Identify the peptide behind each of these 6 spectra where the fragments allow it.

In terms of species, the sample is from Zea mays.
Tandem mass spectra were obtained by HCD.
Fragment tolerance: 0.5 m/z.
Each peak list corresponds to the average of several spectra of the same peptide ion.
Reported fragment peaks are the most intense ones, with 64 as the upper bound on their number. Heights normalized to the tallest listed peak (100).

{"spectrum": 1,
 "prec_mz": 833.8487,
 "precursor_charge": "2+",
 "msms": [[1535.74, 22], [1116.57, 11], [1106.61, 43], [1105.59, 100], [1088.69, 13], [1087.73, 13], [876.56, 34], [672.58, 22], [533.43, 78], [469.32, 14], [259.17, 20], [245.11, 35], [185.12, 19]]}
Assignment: MGDEEDNDLDLSWK (90%)
Fragment ions:
ion	m/z
y4	533.43
y7	876.56
y9-H2O	1087.73
y9-NH3	1088.69
y9	1105.59
y9+i	1106.61
b10-H2O	1116.57
y13	1535.74

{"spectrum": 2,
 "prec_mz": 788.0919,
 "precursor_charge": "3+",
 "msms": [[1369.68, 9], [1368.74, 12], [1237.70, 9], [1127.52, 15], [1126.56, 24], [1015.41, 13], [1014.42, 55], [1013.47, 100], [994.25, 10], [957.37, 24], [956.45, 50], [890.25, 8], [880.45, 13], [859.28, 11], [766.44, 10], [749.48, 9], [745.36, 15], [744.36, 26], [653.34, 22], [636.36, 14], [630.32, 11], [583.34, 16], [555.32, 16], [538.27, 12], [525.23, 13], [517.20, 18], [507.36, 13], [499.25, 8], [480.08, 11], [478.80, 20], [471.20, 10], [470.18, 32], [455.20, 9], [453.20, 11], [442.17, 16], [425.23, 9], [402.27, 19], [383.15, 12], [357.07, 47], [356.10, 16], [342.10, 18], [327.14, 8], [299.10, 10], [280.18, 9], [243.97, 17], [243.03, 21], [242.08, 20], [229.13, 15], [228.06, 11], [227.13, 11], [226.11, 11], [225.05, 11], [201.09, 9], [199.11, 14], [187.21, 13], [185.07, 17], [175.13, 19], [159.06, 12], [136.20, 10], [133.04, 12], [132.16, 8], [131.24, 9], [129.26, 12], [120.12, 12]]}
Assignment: LQDLLPSIIN[Deamidated]QLGPDNLDNLR (65%) or LQDLLPSIINQ[Deamidated]LGPDNLDNLR (30%)
Same sequence; the site is what is uncertain.
Fragment ions, assuming the first:
ion	m/z
y1	175.13
b2-NH3	225.05
b2	242.08
b3	357.07
y3	402.27
b4-NH3	453.20
b4	470.18
b4+i	471.20
y8^2	478.80
y4-H2O	499.25
y9^2	507.36
y4	517.20
b5	583.34
y5	630.32
y6	744.36
y6+i	745.36
b7-H2O	749.48
y7	859.28
b8	880.45
y8	956.45
y8+i	957.37
y9	1013.47
y9+i	1014.42
y10	1126.56
y10+i	1127.52

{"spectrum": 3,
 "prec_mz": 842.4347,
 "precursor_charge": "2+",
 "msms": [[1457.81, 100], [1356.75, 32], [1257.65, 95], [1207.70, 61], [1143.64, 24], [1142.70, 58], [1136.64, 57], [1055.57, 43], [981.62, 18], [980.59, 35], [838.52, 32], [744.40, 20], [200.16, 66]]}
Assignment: LLTVDSSMLFGGQTSK (90%)
Fragment ions:
ion	m/z
y10	1055.57
a11	1136.64
y11	1142.70
y11+i	1143.64
y12	1257.65
y13	1356.75
y14	1457.81

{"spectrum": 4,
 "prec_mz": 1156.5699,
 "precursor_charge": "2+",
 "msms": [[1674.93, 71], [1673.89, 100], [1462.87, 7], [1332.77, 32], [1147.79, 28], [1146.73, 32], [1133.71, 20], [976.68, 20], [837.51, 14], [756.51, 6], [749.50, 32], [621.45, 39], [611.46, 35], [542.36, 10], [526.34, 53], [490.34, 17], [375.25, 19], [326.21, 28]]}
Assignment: LPPMSLPDEAEGVQVTSADVEK (90%)
Fragment ions:
ion	m/z
y3	375.25
y4	490.34
b5	526.34
a6	611.46
b6-H2O	621.45
y7	749.50
y16^2	837.51
y9	976.68
y13	1332.77
y16	1673.89
y16+i	1674.93

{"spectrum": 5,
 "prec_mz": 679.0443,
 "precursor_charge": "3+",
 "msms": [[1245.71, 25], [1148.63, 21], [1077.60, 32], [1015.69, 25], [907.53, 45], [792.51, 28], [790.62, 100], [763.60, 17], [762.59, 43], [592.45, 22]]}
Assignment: LNRPPVLPAGLDEATGVTSK (90%)
Fragment ions:
ion	m/z
y6	592.45
a7	762.59
b7	790.62
y8	792.51
y9	907.53
b10	1015.69
y11	1077.60
y12	1148.63
y13	1245.71

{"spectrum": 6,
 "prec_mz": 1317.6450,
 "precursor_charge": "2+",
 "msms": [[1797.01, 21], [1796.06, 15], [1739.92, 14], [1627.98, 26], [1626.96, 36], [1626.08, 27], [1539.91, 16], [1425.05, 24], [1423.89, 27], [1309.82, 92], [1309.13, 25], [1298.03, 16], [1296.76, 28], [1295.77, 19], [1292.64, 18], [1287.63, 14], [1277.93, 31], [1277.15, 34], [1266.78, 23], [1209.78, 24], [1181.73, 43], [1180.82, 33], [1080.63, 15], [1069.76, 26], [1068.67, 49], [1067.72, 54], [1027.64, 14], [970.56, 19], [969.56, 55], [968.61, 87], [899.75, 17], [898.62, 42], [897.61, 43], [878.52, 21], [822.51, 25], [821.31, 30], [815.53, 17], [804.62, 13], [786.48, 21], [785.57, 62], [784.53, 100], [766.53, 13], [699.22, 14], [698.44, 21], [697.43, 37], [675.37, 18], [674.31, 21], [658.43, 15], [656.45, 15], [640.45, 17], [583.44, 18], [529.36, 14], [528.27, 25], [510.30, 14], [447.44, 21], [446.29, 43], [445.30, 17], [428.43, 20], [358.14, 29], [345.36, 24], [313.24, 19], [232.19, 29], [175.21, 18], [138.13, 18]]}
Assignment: QVFSTQM[Oxidation]GLSDQ[Deamidated]DIVALSGGHTLGR (50%) or Q[Deamidated]VFSTQM[Oxidation]GLSDQDIVALSGGHTLGR (30%) or QVFSTQ[Deamidated]M[Oxidation]GLSDQDIVALSGGHTLGR (15%)
Same sequence; the site is what is uncertain.
Fragment ions, assuming the first:
ion	m/z
y1	175.21
y2	232.19
y3	345.36
b3-NH3	358.14
y4-H2O	428.43
b4-NH3	445.30
y4	446.29
y5	583.44
y6	640.45
b6-NH3	674.31
y7	697.43
y7+i	698.44
y8-H2O	766.53
y8	784.53
y8+i	785.57
b8-NH3	878.52
y9	897.61
y10	968.61
y10+i	969.56
y20-H2O^2	1027.64
y11	1067.72
y12	1180.82
y13	1295.77
y15	1539.91
y16	1626.96
y16+i	1627.98
y17	1739.92
y18	1797.01